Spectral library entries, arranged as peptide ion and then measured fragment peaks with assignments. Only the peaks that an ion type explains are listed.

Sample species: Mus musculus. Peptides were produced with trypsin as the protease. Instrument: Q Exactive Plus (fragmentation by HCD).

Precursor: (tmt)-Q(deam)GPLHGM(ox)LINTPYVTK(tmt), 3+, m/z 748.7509
110.071 67.5 Imm-H,
136.075 48.7 Imm-Y,
183.148 17.0 int PL-28,
205.064 11.0 int GM(ox),
211.143 11.1 int PL,
230.169 100.0 whole tag,
233.128 23.4 int PY-28,
261.122 24.4 int PY,
359.211 10.4 b1,
376.274 47.3 y1,
382.216 27.1 b5^2,
410.727 81.2 b6^2,
477.321 63.8 y2,
484.245 92.9 b7^2,
526.296 12.3 y7^2,
540.788 39.8 b8^2,
576.389 39.2 y3,
597.329 11.0 b9^2,
598.372 13.6 a4,
626.367 27.7 b4,
654.348 15.2 b10^2,
739.451 18.7 y4,
763.429 14.8 b5,
836.503 67.4 y5,
937.549 10.5 y6,
1051.593 12.9 y7
Confidence in the match: near certain

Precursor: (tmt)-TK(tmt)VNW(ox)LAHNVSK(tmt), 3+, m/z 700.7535
110.071 96.3 Imm-H,
209.103 18.8 int AH,
230.169 100.0 whole tag,
252.108 29.8 int HN,
323.145 10.8 int AHN,
331.216 10.4 b1,
344.740 9.3 b2^2,
351.176 6.5 int HNV,
376.274 32.3 y1,
394.274 10.0 b3^2,
407.241 31.0 y5^2,
451.295 69.8 b4^2,
463.306 99.2 y2,
543.327 7.4 b5-18^2,
552.332 89.2 b5^2,
562.374 68.8 y3,
591.333 20.1 y8-18^2,
608.874 64.3 b6^2,
644.392 69.5 b7^2,
659.392 8.2 y4-17,
676.416 91.5 y4,
688.472 13.7 b2,
694.747 14.2 prec-18^3,
695.080 31.9 prec-17^3,
712.921 20.0 b8^2,
769.942 24.8 b9^2,
787.542 9.8 b3,
813.474 37.5 y5,
884.511 26.9 y6,
901.582 39.1 b4,
1103.657 17.5 b5,
1188.744 7.5 a6,
1216.745 14.7 b6,
1287.779 23.8 b7
Confidence in the match: very likely

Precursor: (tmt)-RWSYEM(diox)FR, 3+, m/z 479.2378
102.055 7.4 Imm-E,
112.087 14.4 Imm-R-17,
120.081 82.3 Imm-F,
136.076 100.0 Imm-Y,
158.092 24.1 y1-17,
159.092 34.1 Imm-W,
175.119 53.1 y1,
193.639 24.8 b1^2,
230.170 31.3 whole tag,
275.069 6.7 int EM(diox)-18,
293.080 7.7 int EM(diox),
293.113 6.0 int YE,
305.160 21.7 y2-17,
322.187 16.2 y2,
330.195 8.8 b3^2,
386.271 8.7 b1,
411.725 8.0 b4^2,
473.234 7.9 prec-18^3,
473.569 10.6 prec-18^3 iso1,
476.248 53.2 b5^2,
485.218 29.4 y3,
555.323 20.5 b2-17,
557.763 33.7 b6^2,
596.248 15.9 y4-18,
614.260 55.5 y4,
642.355 28.7 b3-17,
777.322 25.3 y5,
864.352 19.7 y6,
934.459 7.8 b5-17,
951.480 6.6 b5,
1050.432 13.3 y7
Confidence in the match: very likely